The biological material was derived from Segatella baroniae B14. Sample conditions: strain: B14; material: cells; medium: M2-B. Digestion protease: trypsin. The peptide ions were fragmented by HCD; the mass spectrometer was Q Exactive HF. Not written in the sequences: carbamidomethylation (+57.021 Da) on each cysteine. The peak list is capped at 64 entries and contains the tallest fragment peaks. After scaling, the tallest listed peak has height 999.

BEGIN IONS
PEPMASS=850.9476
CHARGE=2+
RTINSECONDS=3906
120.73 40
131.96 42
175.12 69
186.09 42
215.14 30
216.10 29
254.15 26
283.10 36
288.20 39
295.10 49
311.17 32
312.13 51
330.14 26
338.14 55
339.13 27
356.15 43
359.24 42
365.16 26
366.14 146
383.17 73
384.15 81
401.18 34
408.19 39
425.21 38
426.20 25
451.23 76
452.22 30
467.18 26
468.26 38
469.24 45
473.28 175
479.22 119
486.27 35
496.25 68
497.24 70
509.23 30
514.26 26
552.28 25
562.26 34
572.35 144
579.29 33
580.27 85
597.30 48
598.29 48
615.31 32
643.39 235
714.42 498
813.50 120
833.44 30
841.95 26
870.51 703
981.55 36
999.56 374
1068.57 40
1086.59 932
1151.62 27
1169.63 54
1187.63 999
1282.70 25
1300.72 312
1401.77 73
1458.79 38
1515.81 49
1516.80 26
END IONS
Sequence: ANGGTLTSEGVAAVNALR
Posterior probability: 99%
Close rivals: none in contention
Molecular formula: C70H121N23O26; Intensity explained: 82%; Cleavages seen: 16 of 17; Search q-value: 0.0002; Protein match: Outer membrane protein (PBR_0331, D8DXY2); Neutral mass: 1699.881 Da; Residues the ladder does not order: A1-N2
Explained peaks:
ion	m/z
y1	175.12
b2	186.09
internal-TL	215.14
internal-GGT	216.10
b4-NH3	283.10
y2	288.20
internal-NGGT	330.14
y3	359.24
b5-H2O	383.17
b5-NH3	384.15
b5	401.18
y4	473.28
a6	486.27
b6-H2O	496.25
b6-NH3	497.24
b6	514.26
y5	572.35
b7-H2O	597.30
b7-NH3	598.29
b7	615.31
y6	643.39
y7	714.42
y8	813.50
precursor-H2O²⁺	841.95
y9	870.51
y10-H2O	981.55
y10	999.56
y11-H2O	1068.57
y11	1086.59
y12-H2O	1169.63
y12	1187.63
y13-H2O	1282.70
y13	1300.72
y14	1401.77
y15	1458.79
y16	1515.81